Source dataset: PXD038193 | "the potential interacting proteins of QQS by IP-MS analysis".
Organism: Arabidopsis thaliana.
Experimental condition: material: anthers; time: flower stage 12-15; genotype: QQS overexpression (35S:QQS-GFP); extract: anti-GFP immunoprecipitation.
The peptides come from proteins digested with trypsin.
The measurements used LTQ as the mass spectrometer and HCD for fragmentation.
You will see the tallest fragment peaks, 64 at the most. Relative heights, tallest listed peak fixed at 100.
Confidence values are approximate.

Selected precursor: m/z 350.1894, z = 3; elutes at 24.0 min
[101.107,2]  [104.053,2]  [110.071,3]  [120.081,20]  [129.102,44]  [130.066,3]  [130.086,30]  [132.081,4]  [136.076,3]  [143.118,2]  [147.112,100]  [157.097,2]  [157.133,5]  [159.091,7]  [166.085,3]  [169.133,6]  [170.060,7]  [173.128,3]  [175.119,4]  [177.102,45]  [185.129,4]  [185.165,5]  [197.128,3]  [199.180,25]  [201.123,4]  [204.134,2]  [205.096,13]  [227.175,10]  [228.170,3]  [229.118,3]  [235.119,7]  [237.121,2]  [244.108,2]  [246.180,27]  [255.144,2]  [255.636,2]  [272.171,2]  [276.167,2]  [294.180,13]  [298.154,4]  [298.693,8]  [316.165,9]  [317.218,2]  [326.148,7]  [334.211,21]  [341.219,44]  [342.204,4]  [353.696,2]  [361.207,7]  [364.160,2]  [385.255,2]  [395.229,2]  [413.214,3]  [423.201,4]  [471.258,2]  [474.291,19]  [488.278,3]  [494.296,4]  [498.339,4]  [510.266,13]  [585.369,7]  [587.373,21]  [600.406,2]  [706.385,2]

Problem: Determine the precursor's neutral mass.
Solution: Result 1047.546 Da; calc: (m/z − 1.00728) × 3.

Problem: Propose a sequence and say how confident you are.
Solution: WGVPVPHEK
Reliability: good

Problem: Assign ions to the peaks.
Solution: {"147.112": "y1", "129.102": "y1-H2O", "130.086": "y1-NH3", "510.266": "y4", "294.180": "internal-PVP", "159.091": "W immonium", "413.214": "y3", "110.071": "H immonium", "130.066": "y2-NH3 2+", "101.107": "K immonium", "364.160": "internal-PHE", "255.636": "y4 2+", "244.108": "b2", "706.385": "y6", "353.696": "y6 2+"}

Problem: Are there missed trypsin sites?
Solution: None.

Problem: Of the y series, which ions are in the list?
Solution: y1, y3, y4 and y6.